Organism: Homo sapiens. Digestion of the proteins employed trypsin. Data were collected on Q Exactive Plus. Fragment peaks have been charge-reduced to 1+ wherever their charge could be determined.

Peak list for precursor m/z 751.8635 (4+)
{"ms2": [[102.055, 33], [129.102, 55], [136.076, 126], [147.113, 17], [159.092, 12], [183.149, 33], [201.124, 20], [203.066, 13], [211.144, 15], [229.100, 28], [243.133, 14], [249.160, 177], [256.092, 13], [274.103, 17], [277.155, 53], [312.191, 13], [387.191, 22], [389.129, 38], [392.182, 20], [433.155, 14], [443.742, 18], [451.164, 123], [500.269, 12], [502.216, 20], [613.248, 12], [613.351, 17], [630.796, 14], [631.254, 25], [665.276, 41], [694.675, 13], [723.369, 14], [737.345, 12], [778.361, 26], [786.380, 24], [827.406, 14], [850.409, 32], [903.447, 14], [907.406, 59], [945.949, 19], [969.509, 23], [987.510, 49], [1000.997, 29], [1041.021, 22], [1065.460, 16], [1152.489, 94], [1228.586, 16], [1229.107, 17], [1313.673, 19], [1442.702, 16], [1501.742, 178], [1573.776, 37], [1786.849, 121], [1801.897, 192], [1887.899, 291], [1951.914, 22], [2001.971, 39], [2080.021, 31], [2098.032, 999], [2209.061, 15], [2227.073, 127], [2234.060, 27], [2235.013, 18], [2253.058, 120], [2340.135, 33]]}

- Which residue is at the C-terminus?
  K, that is, lysine.

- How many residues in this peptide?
  The peptide is 25 residues long.

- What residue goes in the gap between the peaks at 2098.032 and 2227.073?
  The separation is 129.041, consistent with glutamate (E) at residue mass 129.043.

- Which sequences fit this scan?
  YIDSADLEPITSQEEPVRYHEAWQK
Posterior probability: 0.99

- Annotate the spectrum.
  - 102.055: E immonium
- 129.102: y1-H2O
- 136.076: Y immonium
- 147.113: y1
- 159.092: W immonium
- 183.149: PI-CO internal
- 203.066: DS internal
- 211.144: PI internal
- 243.133: LE internal
- 249.160: a2
- 256.092: DSA-H2O internal
- 274.103: DSA internal
- 277.155: b2
- 312.191: PIT internal
- 389.129: DSAD internal
- 392.182: b3
- 665.276: b6
- 778.361: b7
- 786.380: y12(2+)
- 850.409: y13(2+)
- 907.406: b8
- 1000.997: y16(2+)
- 1313.673: y10
- 1442.702: y11
- 1786.849: y14
- 1887.899: b17
- 2080.021: y17-H2O
- 2098.032: y17
- 2209.061: y18-H2O
- 2227.073: y18
- 2340.135: y19

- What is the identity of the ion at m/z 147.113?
  The peak at m/z 147.113 comes from y1, that is, the last residue (K), charge 1+.

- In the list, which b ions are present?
  b2, b3, b6, b7, b8 and b17.